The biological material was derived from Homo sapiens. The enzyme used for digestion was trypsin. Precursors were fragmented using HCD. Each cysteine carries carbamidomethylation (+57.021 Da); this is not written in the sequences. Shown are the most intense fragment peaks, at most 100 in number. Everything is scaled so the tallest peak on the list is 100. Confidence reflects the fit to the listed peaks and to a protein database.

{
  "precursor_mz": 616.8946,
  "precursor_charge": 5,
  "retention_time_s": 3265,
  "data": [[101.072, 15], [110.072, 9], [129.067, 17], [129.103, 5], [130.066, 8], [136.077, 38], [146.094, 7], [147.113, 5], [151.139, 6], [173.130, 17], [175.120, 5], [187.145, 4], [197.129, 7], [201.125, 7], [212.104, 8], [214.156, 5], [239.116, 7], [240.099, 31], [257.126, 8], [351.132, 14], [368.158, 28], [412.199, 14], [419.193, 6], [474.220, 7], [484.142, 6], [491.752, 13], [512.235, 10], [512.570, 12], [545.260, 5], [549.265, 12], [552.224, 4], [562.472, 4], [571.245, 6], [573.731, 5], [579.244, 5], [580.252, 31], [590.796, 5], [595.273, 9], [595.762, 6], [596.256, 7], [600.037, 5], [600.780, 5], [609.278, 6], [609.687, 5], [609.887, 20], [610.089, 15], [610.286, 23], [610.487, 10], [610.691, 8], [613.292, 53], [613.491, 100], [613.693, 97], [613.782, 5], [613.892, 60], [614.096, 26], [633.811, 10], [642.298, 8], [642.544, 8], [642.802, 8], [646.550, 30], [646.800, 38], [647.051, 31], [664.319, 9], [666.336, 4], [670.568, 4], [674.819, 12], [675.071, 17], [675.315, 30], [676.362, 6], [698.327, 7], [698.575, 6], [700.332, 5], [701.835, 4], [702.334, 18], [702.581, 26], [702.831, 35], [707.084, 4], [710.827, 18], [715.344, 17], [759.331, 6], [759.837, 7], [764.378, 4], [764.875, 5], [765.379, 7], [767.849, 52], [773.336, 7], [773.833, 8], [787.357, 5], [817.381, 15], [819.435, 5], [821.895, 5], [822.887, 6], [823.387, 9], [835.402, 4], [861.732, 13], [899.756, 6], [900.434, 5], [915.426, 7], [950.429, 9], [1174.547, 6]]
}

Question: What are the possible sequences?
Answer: QQQLDAERLDSYVNADHDLYCNTRR
Reliability: almost certain

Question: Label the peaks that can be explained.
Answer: 175.120: y1, 491.752: y7^2, 549.265: y8^2, 412.199: y9^3, 675.315: y10^2, 710.827: y11^2, 474.220: y11^3, 767.849: y12^2, 512.235: y12^3, 817.381: y13^2, 545.260: y13^3, 823.387: y20^3, 861.732: y21^3, 257.126: b2, 613.292: b5, 609.278: y9-NH3^2, 759.331: y12-NH3^2, 239.116: b2-H2O, 240.099: b2-NH3, 368.158: b3-NH3, 633.811: b11-H2O^2, 715.344: b12-H2O^2, 764.875: b13-H2O^2, 821.895: b14-H2O^2, 915.426: b16-NH3^2, 101.072: a1, 613.491: prec-NH3^5, 110.072: imm H, 136.077: imm Y, 512.570: y12^3 M+1, 613.693: prec-NH3^5 M+1, 613.892: prec-NH3^5 M+2, 614.096: prec-NH3^5 M+3, 759.837: y12-NH3^2 M+1, 765.379: b13-H2O^2 M+1

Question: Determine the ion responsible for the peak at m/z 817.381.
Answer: Assignment for m/z 817.381: y13^2, i.e. the last 13 residues (VNADHDLYCNTRR), charge 2+.

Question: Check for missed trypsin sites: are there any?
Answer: 2, after R8 and R24.

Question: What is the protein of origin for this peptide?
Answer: Gem-associated protein 8 (GEMIN8, Q9NWZ8), residues 160 to 184.

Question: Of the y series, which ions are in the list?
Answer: y1, y7, y8, y9, y10, y11, y12, y13, y20 and y21.